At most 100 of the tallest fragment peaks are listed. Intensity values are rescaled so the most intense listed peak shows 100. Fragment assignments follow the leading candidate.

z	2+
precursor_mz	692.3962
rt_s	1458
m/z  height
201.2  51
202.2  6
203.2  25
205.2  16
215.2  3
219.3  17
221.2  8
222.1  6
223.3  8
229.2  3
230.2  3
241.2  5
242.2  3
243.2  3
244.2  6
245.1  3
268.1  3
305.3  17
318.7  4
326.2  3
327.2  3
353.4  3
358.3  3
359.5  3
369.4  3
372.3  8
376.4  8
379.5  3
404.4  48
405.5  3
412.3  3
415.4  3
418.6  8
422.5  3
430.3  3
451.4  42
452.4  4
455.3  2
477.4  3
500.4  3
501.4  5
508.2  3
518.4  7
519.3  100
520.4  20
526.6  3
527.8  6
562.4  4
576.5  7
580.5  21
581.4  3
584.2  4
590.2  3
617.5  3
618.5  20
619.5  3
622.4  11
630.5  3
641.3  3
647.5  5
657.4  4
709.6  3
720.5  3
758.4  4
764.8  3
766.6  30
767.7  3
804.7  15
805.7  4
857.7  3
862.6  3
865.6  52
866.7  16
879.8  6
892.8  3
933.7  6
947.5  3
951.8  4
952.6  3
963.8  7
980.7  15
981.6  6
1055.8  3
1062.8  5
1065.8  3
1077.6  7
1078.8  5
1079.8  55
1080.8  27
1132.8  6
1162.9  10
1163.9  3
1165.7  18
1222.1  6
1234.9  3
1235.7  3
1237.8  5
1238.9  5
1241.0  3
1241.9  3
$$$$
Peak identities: a1 376.4, b1 404.4, b1 iso1 405.5, y1 451.4, y1 iso1 452.4, b2-H2O 501.4, b2 519.3, b2 iso1 520.4, y2 580.5, y2 iso1 581.4, b3 618.5, b3 iso1 619.5, y3 709.6, y4 766.6, y4 iso1 767.7, b5 804.7, b5 iso1 805.7, y5 865.6, y5 iso1 866.7, b6 933.7, y6 980.7, y6 iso1 981.6
Interpretation: [iTRAQ8plex]-VDVGEEK[iTRAQ8plex]
P(correct): 99%
Chemical formula: C46[13C]14H102N14[15N]2O20
Share of listed intensity explained: 45%
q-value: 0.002
Source protein: Cystatin-B (Cstb, P01041)
Residues: 57-63
Order not shown by the fragments: none

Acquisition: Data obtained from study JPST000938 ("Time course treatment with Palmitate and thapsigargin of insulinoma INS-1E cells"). The sample originates from Rattus rattus. Conditions of this sample: material: INS-1E insulinoma cells; strain: INS-1E. The peptides come from proteins digested with trypsin. Setup: LTQ Orbitrap Velos, CID. Fragment m/z values are accurate only to about 0.5.